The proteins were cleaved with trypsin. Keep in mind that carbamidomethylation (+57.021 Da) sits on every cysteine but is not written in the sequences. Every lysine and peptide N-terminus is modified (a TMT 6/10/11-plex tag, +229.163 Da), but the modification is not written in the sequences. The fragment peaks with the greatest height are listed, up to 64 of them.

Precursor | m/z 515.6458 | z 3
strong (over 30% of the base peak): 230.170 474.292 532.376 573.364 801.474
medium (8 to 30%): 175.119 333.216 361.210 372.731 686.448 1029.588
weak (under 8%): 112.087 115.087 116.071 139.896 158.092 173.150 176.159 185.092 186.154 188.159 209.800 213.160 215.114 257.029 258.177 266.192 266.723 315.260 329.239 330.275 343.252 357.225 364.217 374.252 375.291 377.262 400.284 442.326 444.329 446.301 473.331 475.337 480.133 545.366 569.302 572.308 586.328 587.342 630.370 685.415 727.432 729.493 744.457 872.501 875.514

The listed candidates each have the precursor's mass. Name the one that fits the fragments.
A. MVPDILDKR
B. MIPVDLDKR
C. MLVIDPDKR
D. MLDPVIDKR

Candidate C: MLVIDPDKR. Counting the matched b and y ions gives 3 for A, 5 for B, 9 for C and 4 for D.

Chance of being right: 99%
Ions assigned:
m/z 112.09: imm R-NH3
m/z 158.09: y1-NH3
m/z 175.12: y1
m/z 213.16: internal LV
m/z 230.17: intact tag
m/z 258.18: y2-NH3++
m/z 333.22: a1
m/z 361.21: b1
m/z 364.22: y4-NH3++
m/z 372.73: y4++
m/z 446.30: a2
m/z 474.29: b2
m/z 532.38: y2
m/z 545.37: a3
m/z 573.36: b3
m/z 686.45: b4
m/z 727.43: y4-NH3
m/z 744.46: y4
m/z 801.47: b5